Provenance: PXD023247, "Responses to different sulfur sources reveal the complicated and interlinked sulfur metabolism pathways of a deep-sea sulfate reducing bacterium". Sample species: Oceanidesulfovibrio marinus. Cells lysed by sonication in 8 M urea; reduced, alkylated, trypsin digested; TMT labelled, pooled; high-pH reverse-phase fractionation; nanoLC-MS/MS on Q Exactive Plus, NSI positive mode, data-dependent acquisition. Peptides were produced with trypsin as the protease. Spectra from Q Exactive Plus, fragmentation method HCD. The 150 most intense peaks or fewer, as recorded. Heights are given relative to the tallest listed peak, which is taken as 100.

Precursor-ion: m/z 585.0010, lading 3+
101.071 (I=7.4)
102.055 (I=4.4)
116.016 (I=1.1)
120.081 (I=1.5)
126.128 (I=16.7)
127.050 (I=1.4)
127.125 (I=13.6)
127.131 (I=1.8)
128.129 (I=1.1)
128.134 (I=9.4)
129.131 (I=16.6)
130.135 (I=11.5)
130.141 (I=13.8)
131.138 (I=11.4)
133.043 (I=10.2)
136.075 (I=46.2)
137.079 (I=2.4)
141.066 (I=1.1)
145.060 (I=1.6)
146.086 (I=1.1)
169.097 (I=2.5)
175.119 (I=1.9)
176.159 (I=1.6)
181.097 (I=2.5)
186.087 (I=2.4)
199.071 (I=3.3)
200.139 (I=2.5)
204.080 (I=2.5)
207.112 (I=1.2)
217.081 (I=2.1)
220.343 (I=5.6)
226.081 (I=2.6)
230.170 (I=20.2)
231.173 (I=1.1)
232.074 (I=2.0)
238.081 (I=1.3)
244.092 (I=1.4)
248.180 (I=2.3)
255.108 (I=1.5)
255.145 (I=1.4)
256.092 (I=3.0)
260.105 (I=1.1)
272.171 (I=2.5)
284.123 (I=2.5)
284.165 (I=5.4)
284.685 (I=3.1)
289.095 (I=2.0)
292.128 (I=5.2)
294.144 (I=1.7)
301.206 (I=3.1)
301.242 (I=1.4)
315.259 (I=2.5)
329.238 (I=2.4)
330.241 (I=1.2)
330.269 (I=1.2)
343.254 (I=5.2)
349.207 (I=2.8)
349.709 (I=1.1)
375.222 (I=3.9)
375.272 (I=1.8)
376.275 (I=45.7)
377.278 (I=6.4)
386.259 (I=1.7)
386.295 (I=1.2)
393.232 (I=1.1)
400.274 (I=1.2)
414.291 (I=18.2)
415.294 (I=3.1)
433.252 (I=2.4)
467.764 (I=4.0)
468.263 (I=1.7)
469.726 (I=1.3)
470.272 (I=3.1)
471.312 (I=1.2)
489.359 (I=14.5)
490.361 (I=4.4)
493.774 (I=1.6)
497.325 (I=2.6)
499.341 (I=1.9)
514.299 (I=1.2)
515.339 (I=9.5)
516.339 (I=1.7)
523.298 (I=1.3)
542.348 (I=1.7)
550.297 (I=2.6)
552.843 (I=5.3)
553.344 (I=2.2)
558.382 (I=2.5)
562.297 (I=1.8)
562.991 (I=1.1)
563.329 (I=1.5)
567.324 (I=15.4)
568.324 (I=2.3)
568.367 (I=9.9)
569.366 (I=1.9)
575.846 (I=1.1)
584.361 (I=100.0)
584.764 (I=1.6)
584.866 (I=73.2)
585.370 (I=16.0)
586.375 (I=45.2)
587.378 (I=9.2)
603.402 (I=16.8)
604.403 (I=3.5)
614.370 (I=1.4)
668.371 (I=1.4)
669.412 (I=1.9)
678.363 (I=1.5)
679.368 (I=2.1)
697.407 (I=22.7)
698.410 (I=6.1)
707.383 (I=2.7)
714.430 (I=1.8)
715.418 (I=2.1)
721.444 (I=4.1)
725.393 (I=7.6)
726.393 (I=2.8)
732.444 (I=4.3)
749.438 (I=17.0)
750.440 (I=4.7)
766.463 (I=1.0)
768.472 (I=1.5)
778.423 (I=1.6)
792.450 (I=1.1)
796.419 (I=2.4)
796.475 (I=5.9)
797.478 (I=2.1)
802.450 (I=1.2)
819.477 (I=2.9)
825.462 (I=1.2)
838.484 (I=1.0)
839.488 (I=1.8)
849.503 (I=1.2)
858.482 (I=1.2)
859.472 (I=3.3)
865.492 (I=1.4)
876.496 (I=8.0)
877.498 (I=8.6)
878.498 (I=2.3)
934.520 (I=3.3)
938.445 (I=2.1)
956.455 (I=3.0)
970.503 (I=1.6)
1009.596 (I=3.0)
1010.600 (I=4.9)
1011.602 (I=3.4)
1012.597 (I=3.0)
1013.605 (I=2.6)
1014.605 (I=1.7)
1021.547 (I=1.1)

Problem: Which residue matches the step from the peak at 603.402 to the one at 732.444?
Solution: The step is 129.042; glutamate (E) has residue mass 129.043 and matches it.

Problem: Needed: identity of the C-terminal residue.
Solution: Lysine (K).

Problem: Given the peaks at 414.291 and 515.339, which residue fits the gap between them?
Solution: The peaks are 101.048 apart, matching threonine (T) with residue mass 101.048.

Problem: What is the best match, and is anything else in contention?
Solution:
- [TMT6plex]-IATAYQGSENIK[TMT6plex] | high

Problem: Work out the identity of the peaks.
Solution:
- 376.275: y1
- 489.359: y2
- 603.402: y3
- 732.444: y4
- 819.477: y5
- 876.496: y6
- 343.254: b1
- 414.291: b2
- 515.339: b3
- 749.438: b5
- 877.498: b6
- 934.520: b7
- 1021.547: b8
- 714.430: y4-H2O
- 715.418: y4-NH3
- 802.450: y5-NH3
- 858.482: y6-H2O
- 493.774: y7-H2O²⁺
- 497.325: b3-H2O
- 568.367: b4-H2O
- 315.259: a1
- 386.295: a2
- 721.444: a5
- 849.503: a6
- 127.050: int. GS-H2O
- 145.060: int. GS
- 186.087: int. QG
- 199.071: int. SE-H2O
- 217.081: int. SE
- 226.081: int. EN-H2O
- 244.092: int. EN
- 292.128: int. YQ
- 101.071: Q immonium
- 102.055: E immonium
- 136.075: Y immonium
- 230.170: intact tag
- 126.128: reporter
- 127.125: reporter
- 127.131: reporter
- 128.129: reporter
- 128.134: reporter
- 129.131: reporter
- 130.135: reporter
- 130.141: reporter
- 131.138: reporter
- 137.079: Y immonium iso1
- 231.173: intact tag iso1
- 377.278: y1 iso1
- 415.294: b2 iso1
- 490.361: y2 iso1
- 516.339: b3 iso1
- 569.366: b4-H2O iso1
- 604.403: y3 iso1
- 750.440: b5 iso1
- 878.498: b6 iso1

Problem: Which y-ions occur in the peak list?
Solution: y1, y2, y3, y4, y5 and y6.

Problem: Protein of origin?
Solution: HAMP domain-containing protein (E8L03_16170, A0ABX6NJH4), residues 143 to 154; the same sequence is also encoded elsewhere (other genes: 1).

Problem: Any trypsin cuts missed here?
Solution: No missed cleavages.

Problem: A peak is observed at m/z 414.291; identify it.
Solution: m/z 414.291 is assigned as b2, that is, the first 2 residues (IA), charge 1+.